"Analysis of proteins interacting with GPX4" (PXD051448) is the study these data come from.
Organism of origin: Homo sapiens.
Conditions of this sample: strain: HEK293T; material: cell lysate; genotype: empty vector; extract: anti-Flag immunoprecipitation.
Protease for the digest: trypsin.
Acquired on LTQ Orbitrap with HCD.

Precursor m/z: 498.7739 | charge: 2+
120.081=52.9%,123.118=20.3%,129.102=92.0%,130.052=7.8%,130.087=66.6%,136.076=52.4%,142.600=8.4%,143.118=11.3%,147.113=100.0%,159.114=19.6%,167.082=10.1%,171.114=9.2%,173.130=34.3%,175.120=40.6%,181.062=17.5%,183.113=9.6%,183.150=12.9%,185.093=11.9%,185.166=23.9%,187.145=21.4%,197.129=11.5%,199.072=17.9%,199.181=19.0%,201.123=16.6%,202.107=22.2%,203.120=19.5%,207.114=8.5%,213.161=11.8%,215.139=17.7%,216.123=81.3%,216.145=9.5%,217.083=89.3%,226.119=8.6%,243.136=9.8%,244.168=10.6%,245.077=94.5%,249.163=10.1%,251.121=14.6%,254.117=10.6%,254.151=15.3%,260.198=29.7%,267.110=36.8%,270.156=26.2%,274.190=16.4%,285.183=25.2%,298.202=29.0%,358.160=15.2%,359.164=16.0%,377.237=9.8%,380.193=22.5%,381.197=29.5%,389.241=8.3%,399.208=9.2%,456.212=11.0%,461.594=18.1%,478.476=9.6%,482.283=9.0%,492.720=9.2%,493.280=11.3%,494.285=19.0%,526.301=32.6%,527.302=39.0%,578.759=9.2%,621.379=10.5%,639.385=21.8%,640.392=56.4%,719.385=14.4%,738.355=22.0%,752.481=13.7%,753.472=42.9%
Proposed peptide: DELIHELK - 0.99
Modifications: none | Formula: C44H73N11O15 | Monoisotopic mass: 995.5288 Da | Mass error: +4.5 ppm | Share of listed intensity explained: 34% | Protein: Eukaryotic translation initiation factor 5B (EIF5B, O60841) | Location: 961-968 | Protein's organism: Homo sapiens
Assigned peaks: y1 147.113 | y2 260.198 | y3 389.241 | y4 526.301 | y5 639.385 | b2 245.077 | b3 358.160 | y1-18 129.102 | y1-17 130.087 | y5-18 621.379 | a2 217.083 | IHE internal 380.193 | ELIH internal 493.280